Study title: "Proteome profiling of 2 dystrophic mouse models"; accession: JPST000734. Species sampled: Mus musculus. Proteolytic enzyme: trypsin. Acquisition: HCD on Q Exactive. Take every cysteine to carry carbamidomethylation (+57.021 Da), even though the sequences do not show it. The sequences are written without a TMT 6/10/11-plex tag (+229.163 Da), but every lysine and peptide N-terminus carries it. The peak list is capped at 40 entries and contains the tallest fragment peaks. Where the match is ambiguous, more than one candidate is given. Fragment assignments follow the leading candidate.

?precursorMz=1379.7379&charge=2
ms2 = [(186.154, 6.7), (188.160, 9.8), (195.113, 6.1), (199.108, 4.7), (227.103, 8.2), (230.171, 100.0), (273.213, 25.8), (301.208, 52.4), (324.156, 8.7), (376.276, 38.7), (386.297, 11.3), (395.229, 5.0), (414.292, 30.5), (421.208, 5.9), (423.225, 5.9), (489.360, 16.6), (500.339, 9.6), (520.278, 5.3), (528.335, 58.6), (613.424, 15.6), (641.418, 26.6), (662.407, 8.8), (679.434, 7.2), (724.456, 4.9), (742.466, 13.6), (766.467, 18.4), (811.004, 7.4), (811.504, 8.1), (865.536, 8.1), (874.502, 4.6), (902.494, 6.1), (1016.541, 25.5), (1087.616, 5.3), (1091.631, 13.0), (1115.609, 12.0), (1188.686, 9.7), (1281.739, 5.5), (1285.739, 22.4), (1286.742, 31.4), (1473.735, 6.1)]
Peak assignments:
m/z 376.276: y1 +K
m/z 489.360: y2 +L
m/z 679.434: y3 +W[+3.9949]
m/z 766.467: y4 +S
m/z 865.536: y5 +V
m/z 1091.631: y7 +PE
m/z 1188.686: y8 +P
m/z 1285.739: y9 +P
m/z 301.208: b1 +A
m/z 414.292: b2 +L
m/z 528.335: b3 +N
m/z 641.418: b4 +L
m/z 742.466: b5 +T
m/z 902.494: b6 +C
m/z 1016.541: b7 +N
m/z 1115.609: b8 +V
m/z 1473.735: b11 +WGD
m/z 662.407: y3-17
m/z 724.456: b5-18
m/z 273.213: a1
m/z 386.297: a2
m/z 500.339: a3
m/z 613.424: a4
m/z 874.502: a6
m/z 1087.616: a8
m/z 195.113: internal PP
m/z 199.108: internal PE-28
m/z 227.103: internal PE
m/z 324.156: internal PPE
m/z 421.208: internal PPPE
m/z 423.225: internal PPEV
m/z 520.278: internal PPPEV
m/z 230.171: intact tag
m/z 1286.742: y9 M+1
Proposed sequence: ALNLTCNVWGDPPPEVSW[+3.9949]LK, fairly high
Modified residues: oxidation to kynurenine on W18
Chemical formula: C120[13C]8H198N28[15N]2O35S
Theoretical neutral mass: 2757.4566 Da
Backbone bonds with an ion: 16 of 19
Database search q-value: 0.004
Protein: Myomesin-1 (Myom1, Q62234)
Location: 1571-1590
Organism: Mus musculus
Residues the ladder does not order: W9-D11, P14-E15